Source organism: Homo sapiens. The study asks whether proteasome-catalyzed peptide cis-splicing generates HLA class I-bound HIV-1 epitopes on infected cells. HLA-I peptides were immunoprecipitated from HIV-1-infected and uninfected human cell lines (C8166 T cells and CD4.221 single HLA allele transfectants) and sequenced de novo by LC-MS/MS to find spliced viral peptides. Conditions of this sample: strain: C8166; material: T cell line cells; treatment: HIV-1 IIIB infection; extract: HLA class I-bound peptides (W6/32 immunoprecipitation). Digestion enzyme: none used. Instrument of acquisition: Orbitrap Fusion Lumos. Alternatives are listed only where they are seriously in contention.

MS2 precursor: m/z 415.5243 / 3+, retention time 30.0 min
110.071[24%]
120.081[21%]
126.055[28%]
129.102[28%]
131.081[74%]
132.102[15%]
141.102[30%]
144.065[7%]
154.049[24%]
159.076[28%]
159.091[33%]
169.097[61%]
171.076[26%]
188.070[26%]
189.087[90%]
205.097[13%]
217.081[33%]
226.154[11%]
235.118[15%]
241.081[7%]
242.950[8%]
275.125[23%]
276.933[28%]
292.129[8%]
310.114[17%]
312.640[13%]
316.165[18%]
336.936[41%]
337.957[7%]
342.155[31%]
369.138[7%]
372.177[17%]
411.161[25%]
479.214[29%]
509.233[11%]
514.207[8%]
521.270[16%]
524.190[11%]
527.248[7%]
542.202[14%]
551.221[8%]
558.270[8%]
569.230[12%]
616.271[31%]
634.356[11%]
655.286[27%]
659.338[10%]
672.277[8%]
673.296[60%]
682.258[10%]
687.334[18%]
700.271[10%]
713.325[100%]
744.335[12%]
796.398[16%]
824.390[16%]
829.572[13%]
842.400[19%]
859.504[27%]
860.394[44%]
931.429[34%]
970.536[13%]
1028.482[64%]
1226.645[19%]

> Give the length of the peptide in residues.
It has 10 residues.

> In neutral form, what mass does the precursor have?
The value is 1243.551 Da, the product of (m/z − 1.00728) and 3.

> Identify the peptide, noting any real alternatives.
SEPAFPHHHW
Assignment confidence: 0.99

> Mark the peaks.
110.07  imm(H)
120.08  imm(F)
159.09  imm(W)
189.09  a2
205.10  y1
217.08  b2
316.17  int(PAF)
342.16  y2
372.18  int(PHH)
479.21  y3
509.23  int(PHHH)
616.27  y4
687.33  int(PAFPHH)
713.33  y5
860.39  y6
931.43  y7
1028.48  y8

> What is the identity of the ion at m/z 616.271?
The annotation at m/z 616.271 is y4, which stands for the last 4 residues (HHHW), charge 1+.